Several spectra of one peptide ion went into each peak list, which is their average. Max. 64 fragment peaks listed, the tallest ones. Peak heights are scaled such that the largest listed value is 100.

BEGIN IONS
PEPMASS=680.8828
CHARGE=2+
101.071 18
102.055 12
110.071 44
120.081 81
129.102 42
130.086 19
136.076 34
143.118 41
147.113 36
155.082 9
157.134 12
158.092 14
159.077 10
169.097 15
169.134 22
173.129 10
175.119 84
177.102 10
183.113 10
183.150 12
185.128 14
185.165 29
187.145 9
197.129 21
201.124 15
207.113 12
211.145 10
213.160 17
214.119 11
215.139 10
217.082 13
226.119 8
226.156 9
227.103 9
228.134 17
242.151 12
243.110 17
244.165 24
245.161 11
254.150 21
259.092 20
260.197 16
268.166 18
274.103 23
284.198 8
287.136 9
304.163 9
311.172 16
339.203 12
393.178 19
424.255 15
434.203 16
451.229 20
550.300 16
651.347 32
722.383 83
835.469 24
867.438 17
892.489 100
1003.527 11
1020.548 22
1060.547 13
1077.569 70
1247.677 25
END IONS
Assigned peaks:
101.071  imm(Q)
102.055  imm(E)
120.081  imm(F)
143.118  a2
157.134  int IA-CO
158.092  y1-NH3
173.129  int TV-CO
175.119  y1
183.113  int TV-H2O
185.128  int IA
201.124  int TV
228.134  int GLG
242.151  int GIA
243.110  int GQG
284.198  b3
287.136  y2-NH3
304.163  y2
434.203  y3-NH3
451.229  y3
550.300  y4
651.347  y5
722.383  y6
835.469  y7
892.489  y8
1003.527  y9-NH3
1020.548  y9
1060.547  y10-NH3
1077.569  y10
1247.677  y12
Best candidate: IGLGQGIATVFER - 0.99
Mods: none; Monoisotopic mass: 1359.7510 Da; Intensity explained: 57%; Backbone bonds with an ion: 11 of 12; Source protein: 3-ketoacyl-CoA thiolase FadA (fadA, P21151); Location: 374-386; Taxon: Escherichia coli; Residues whose order the peaks leave open: G2-L3

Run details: The material is from Escherichia coli. Precursor fragmentation: HCD.